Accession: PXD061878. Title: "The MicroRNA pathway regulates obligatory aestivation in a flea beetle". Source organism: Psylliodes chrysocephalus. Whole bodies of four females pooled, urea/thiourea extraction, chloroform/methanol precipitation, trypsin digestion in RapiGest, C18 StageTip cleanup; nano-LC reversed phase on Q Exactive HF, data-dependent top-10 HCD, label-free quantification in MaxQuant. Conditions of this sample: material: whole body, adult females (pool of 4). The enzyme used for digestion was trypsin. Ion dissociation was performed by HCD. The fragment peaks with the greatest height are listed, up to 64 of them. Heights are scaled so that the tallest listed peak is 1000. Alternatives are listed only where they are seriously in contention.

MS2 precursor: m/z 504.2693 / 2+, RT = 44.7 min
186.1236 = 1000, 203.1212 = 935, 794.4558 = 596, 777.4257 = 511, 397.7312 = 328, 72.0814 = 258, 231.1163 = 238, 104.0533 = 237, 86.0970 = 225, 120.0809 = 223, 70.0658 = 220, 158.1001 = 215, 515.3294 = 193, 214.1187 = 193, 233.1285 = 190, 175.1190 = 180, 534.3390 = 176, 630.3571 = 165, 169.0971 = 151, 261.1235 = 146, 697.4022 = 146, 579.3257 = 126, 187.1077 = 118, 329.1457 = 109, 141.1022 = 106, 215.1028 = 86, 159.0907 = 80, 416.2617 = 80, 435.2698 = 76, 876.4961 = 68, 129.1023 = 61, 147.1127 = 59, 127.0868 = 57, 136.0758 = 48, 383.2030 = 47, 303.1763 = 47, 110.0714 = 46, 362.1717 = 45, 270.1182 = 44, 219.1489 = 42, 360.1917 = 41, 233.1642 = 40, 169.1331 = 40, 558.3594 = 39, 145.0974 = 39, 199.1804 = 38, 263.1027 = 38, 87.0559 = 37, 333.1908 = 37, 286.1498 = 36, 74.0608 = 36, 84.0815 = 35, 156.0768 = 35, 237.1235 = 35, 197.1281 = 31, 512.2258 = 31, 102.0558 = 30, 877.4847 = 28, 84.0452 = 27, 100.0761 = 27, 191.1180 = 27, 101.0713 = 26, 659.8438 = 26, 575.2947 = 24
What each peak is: 175.12 [y1], 303.18 [y2], 416.26 [y3], 515.33 [y4], 630.36 [y5], 777.43 [y6], 876.50 [y7], 231.12 [b2], 286.15 [y2-NH3], 203.12 [a2], 362.17 [int(VFD)], 72.08 [imm(V)], 84.05 [imm(Q-NH3)], 86.10 [imm(L/I)], 101.07 [imm(Q)], 104.05 [imm(M)], 120.08 [imm(F)]
Putative IDs:
1. MVFDVIQR	99%
Formula: C45H74N12O12S
Mass error: -2.9 ppm
From protein: Guanine nucleotide-binding protein G(O) subunit alpha (PSYICH_LOCUS7928, A0A9P0GDS0)
Location: 106-113
Neutral mass: 1006.524 Da